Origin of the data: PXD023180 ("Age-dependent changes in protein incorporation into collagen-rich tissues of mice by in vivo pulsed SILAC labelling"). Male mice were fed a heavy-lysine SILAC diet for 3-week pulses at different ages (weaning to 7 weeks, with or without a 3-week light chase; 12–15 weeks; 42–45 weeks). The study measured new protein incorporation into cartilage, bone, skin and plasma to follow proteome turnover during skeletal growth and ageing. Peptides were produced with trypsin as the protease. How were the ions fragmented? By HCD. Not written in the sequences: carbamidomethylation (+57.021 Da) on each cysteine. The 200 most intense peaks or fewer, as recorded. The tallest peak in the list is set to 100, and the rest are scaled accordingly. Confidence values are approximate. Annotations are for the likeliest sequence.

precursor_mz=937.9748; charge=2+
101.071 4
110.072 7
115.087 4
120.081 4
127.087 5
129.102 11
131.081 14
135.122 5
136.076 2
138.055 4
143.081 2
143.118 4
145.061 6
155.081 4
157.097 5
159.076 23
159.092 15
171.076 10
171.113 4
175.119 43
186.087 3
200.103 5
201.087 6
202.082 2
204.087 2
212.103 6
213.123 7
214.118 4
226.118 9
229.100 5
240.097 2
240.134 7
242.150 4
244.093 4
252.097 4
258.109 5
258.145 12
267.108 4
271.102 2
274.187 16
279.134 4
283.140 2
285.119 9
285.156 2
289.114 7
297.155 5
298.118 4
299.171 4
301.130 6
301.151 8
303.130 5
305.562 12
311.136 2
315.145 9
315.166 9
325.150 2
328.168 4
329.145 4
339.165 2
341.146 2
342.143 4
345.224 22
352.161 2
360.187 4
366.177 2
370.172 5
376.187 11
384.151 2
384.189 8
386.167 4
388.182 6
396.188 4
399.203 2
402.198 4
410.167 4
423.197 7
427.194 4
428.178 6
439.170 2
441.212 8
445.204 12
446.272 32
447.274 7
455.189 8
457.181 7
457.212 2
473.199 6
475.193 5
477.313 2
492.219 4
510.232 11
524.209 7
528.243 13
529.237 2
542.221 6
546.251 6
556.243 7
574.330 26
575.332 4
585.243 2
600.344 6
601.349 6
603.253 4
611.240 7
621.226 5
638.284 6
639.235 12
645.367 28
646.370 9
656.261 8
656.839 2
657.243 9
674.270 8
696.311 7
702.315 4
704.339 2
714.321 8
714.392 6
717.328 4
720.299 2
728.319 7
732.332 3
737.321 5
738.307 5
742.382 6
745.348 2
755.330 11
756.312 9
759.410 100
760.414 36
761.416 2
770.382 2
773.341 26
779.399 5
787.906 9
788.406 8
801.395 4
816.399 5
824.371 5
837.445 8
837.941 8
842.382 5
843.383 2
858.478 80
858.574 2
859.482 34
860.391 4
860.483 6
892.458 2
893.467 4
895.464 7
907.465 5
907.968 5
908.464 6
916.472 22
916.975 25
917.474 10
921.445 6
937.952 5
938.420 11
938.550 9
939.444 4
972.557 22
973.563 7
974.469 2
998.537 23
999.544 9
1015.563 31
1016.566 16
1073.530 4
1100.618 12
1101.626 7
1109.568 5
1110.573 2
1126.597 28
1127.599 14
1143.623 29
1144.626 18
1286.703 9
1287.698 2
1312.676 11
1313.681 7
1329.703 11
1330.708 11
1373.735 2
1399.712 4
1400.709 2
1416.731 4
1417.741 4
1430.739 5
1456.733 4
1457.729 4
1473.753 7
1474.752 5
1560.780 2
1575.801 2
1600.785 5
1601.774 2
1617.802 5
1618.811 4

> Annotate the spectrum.
175.119 y1 +R, 274.187 y2 +V, 345.224 y3 +A, 446.272 y4 +T, 574.330 y5 +Q, 645.367 y6 +A, 759.410 y7 +N, 858.478 y8 +V, 1015.563 y9 +R[+0.9840], 1143.623 y10 +Q, 1329.703 y11 +W, 1416.731 y12 +S, 1473.753 y13 +G, 1560.780 y14 +S, 1617.802 y15 +G, 159.076 b2 +SA, 258.145 b3 +V, 315.166 b4 +G, 402.198 b5 +S, 546.251 b7 +GS, 732.332 b8 +W, 860.391 b9 +Q, 742.382 y7-NH3, 998.537 y9-NH3, 1126.597 y10-NH3, 1312.676 y11-NH3, 656.839 y11-NH3 2+, 1399.712 y12-NH3, 1456.733 y13-NH3, 1600.785 y15-NH3, 240.134 b3-H2O, 297.155 b4-H2O, 384.189 b5-H2O, 441.212 b6-H2O, 528.243 b7-H2O, 714.321 b8-H2O, 842.382 b9-H2O, 131.081 a2, 704.339 a8, 129.102 int(VG-CO), 143.118 int(AV-CO), 145.061 int(GS), 157.097 int(VG), 171.113 int(AV), 186.087 int(NA), 200.103 int(AQ), 202.082 int(GSG), 214.118 int(VN), 283.140 int(AQT-H2O), 285.156 int(VNA), 289.114 int(GSGS), 301.151 int(AQT), 315.145 int(WQ), 101.071 imm. Q, 159.092 imm. W, 447.274 y4 iso1, 575.332 y5 iso1, 646.370 y6 iso1, 760.414 y7 iso1, 761.416 y7 iso2, 843.383 b9-H2O iso1, 859.482 y8 iso1, 860.483 y8 iso2, 999.544 y9-NH3 iso1, 1016.566 y9 iso1, 1127.599 y10-NH3 iso1, 1144.626 y10 iso1, 1313.681 y11-NH3 iso1, 1330.708 y11 iso1, 1400.709 y12-NH3 iso1, 1417.741 y12 iso1, 1457.729 y13-NH3 iso1, 1474.752 y13 iso1, 1618.811 y15 iso1

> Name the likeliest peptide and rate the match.
SAVGSGSWQR[+0.9840]VNAQTAVR
Estimated probability: 0.90

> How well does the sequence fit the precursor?
Calculated m/z 937.9770 implies an error of -2.4 ppm.

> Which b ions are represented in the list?
b2, b3, b4, b5, b7, b8 and b9.

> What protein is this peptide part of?
Myomesin 2 (Myom2, Q14BI5), residues 549 to 566.

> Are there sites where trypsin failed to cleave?
No missed cleavages.